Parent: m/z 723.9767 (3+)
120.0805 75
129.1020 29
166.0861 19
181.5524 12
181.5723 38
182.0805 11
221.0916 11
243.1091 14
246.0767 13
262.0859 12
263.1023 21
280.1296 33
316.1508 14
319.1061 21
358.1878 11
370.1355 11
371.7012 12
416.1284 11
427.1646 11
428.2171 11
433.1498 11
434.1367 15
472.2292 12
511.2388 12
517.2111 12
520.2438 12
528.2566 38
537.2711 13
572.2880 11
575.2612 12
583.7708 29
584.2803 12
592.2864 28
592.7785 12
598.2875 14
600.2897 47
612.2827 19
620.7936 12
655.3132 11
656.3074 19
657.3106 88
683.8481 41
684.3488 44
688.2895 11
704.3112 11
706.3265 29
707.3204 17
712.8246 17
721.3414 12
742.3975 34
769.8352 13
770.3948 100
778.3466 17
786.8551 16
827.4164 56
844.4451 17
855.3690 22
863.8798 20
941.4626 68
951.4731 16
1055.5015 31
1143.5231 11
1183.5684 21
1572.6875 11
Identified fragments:
y1 +F 166.0861
y2 +N 280.1296
y3 +M(+15.99) 427.1646
b3 +NSR 358.1878
b5 +GG 472.2292
b7 +GA 600.2897
b8 +G 657.3106
b9 +L 770.3948
b10 +G 827.4164
b11 +N 941.4626
b12 +N 1055.5015
b12^2 528.2566
b13 +Q 1183.5684
b13^2 592.2864
b14^2 +G 620.7936
b16^2 +SN 721.3414
b17 +M 1572.6875
b17^2 786.8551
y2-NH3 263.1023
b6-H2O 511.2388
b13-NH3^2 583.7708
b14-NH3^2 612.2827
b15-H2O^2 655.3132
b16-NH3^2 712.8246
b17-NH3^2 778.3466
b20-NH3^2 863.8798
a9 742.3975
internal NQ 243.1091
internal M(+15.99)N 262.0859
imm. F 120.0805
Likeliest peptide: NSRGGGAGLGNNQGSNMGGGM(+15.99)NF - 0.95
Formula: C83H132N32O33S2
Theoretical neutral mass: 2168.9076 Da
Mass error: +0.3 ppm
Intensity explained: 61%
Precursor neutral mass: 2168.908 Da

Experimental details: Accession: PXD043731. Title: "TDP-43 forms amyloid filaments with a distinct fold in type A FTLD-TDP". The sample derives from Homo sapiens. Digestion enzyme: chymotrypsin. Instrument: Orbitrap Eclipse (fragmentation by HCD).